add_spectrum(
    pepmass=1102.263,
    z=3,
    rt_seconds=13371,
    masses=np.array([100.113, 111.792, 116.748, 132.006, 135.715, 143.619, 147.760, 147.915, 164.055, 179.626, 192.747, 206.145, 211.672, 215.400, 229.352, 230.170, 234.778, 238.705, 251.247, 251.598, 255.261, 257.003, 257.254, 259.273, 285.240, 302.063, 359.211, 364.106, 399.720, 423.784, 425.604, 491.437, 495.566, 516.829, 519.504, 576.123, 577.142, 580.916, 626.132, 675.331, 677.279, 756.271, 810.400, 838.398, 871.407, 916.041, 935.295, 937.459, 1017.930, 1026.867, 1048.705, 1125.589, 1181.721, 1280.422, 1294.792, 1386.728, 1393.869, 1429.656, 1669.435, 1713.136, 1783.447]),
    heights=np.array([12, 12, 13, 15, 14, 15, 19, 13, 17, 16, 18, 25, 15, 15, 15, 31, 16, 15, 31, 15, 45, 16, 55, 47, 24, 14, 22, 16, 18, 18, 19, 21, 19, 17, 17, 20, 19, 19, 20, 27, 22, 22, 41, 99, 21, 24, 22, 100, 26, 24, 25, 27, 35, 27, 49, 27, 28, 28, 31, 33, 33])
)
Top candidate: (+229.16)-EVGC(+57.02)YVPTSFDELGQVIGDLYK(+229.16)K(+229.16) (high)
Mods: a TMT 6/10/11-plex tag on the N-terminus, carbamidomethylation on C4, a TMT 6/10/11-plex tag on K22 and a TMT 6/10/11-plex tag on K23; Molecular formula: C142[13C]12H241N30[15N]3O44S; Source protein: ATP-citrate synthase (MGAL_10B008351, A0A8B6DV70); Neutral mass: 3303.767 Da; Residues whose order the peaks leave open: V2-C4, P7-Q15, G18-K23
Assignments: 937.459 [b6] | 838.398 [b5] | 1294.792 [y7] | 810.400 [a5] | 1181.721 [y6] | 230.170 [whole tag] | 1393.869 [y8] | 675.331 [b4] | 1386.728 [y20-18(2+)] | 359.211 [b1]

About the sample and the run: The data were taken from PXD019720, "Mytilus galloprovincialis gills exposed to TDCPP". Origin (species): Mytilus galloprovincialis. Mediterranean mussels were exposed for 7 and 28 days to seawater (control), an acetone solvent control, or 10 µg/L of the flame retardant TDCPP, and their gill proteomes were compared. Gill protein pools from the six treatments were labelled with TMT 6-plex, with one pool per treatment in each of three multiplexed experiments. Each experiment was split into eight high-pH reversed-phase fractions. Proteins were subjected to digestion with trypsin. Data were collected on LTQ Orbitrap Elite.